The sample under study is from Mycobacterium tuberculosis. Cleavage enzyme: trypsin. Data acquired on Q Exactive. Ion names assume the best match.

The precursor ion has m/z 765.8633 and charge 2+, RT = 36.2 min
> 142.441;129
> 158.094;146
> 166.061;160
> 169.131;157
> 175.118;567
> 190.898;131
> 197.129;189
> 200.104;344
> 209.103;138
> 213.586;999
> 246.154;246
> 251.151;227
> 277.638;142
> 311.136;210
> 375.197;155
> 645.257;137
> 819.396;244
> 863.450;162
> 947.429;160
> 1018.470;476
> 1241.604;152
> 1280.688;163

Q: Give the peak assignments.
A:
158.094 y1-NH3
175.118 y1
246.154 y2
375.197 y3
819.396 y7
947.429 y8
1018.470 y9

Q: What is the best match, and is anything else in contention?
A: FEVHAQTVEDEAR, secure

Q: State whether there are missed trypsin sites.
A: No missed cleavages.

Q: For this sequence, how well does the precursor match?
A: The mass error is +0.7 ppm, as the calculated m/z is 765.8628.